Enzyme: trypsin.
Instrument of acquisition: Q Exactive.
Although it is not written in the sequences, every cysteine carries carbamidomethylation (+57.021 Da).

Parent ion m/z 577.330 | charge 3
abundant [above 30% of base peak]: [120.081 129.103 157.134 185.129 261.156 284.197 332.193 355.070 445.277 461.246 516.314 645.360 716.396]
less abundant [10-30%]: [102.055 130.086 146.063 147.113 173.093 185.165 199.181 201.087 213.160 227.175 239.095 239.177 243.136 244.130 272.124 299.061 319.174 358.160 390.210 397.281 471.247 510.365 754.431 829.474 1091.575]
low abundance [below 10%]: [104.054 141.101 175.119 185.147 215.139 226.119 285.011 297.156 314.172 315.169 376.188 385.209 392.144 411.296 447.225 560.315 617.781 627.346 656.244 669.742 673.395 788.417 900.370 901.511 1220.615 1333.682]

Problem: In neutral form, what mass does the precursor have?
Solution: Subtract 1.00728 from the m/z and multiply the result by 3: 1728.968 Da.

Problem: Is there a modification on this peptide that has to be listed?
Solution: No, none.

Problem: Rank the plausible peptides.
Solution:
1. ALVLLEDFLAEALANK [secure]

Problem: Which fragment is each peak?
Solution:
147.11	y1 +K
261.16	y2 +N
332.19	y3 +A
445.28	y4 +L
516.31	y5 +A
645.36	y6 +E
716.40	y7 +A
829.47	y8 +L
1091.58	y10 +DF
1220.62	y11 +E
185.13	b2 +AL
284.20	b3 +V
397.28	b4 +L
510.37	b5 +L
754.43	b7 +ED
901.51	b8 +F
129.10	y1-H2O
130.09	y1-NH3
244.13	y2-NH3
315.17	y3-NH3
627.35	y6-H2O
157.13	a2
173.09	int AE-CO
185.17	int LV-CO
199.18	int LL-CO
201.09	int AE
213.16	int LV
215.14	int LE-CO
227.18	int LL
243.14	int LE
272.12	int AEA
314.17	int LAE
358.16	int LED
376.19	int DFL
385.21	int LAEA
392.14	int EDF
447.23	int DFLA
471.25	int LLED
102.06	imm E
120.08	imm F

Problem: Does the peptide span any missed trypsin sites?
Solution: Missed cleavages: none.

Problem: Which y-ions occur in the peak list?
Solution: y1, y2, y3, y4, y5, y6, y7, y8, y10 and y11.

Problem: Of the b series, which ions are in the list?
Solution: b2, b3, b4, b5, b7 and b8.

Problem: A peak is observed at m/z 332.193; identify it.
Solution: Peak m/z 332.193 -> y3: the last 3 residues (ANK), charge 1+.